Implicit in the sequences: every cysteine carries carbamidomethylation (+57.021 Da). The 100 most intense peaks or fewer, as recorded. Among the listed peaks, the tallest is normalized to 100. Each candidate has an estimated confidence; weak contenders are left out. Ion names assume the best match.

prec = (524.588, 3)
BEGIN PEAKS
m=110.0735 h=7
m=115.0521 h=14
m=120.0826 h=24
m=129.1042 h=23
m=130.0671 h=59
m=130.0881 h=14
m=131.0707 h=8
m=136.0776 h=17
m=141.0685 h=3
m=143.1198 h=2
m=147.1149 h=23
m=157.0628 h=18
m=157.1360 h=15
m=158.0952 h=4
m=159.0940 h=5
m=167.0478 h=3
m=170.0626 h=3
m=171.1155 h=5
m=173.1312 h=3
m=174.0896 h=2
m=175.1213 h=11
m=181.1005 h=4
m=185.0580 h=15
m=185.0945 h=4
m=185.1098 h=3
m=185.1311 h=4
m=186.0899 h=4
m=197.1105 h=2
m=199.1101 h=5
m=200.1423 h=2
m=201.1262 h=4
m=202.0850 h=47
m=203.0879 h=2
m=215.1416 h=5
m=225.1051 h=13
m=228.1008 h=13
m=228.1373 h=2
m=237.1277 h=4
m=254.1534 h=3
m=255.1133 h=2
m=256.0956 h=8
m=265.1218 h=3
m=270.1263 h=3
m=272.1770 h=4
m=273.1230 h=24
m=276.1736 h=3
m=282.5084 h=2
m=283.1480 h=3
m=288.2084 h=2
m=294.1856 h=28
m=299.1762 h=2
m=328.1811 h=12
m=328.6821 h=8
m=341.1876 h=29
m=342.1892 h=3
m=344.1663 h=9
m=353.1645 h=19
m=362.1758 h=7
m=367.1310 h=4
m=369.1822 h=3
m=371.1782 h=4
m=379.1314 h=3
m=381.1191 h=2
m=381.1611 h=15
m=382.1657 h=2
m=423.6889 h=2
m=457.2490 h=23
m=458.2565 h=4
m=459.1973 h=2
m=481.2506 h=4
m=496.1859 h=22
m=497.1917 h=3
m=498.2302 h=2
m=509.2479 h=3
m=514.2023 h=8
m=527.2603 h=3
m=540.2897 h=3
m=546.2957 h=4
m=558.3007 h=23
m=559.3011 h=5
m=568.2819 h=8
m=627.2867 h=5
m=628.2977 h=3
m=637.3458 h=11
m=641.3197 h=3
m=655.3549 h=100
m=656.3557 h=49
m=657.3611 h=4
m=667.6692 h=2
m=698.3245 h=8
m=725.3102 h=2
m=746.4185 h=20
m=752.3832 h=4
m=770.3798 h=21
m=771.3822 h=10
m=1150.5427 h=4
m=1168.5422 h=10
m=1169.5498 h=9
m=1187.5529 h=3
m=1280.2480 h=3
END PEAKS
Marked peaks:
147.1149,y1+
294.1856,y2+
457.2490,y3+
558.3007,y4+
655.3549,y5+
328.1811,y5++
770.3798,y6+
202.0850,b2+
273.1230,b3+
129.1042,y1-H2O+
130.0881,y1-NH3+
276.1736,y2-H2O+
540.2897,y4-H2O+
637.3458,y5-H2O+
1168.5422,y9-H2O+
641.3197,y10-H2O++
185.0580,b2-NH3+
255.1133,b3-H2O+
256.0956,b3-NH3+
369.1822,b4-NH3+
498.2302,b5-NH3+
174.0896,a2+
157.1360,internal-AL-CO
158.0952,internal-NA-CO
171.1155,internal-PT-CO
181.1005,internal-PT-H2O
185.1311,internal-AL
186.0899,internal-NA
199.1101,internal-PT
237.1277,internal-TY-CO
265.1218,internal-TY
299.1762,internal-NAL
344.1663,internal-PTY-H2O
362.1758,internal-PTY
509.2479,internal-PTYF
120.0826,imm F
136.0776,imm Y
159.0940,imm W
203.0879,b2+ iso1
328.6821,y5++ iso1
458.2565,y3+ iso1
559.3011,y4+ iso1
656.3557,y5+ iso1
657.3611,y5+ iso2
771.3822,y6+ iso1
1169.5498,y9-H2O+ iso1
Top hit: SNALETWDPTYFK, 99%
Modified residues: none | Calculated monoisotopic mass: 1570.7304 Da | Explained intensity: 61% | Source protein: P2X purinoceptor 6 (P2RX6, O15547) | Organism: Homo sapiens

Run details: The sample is from Homo sapiens. For digestion, trypsin was used. Note that fragmentation was by HCD.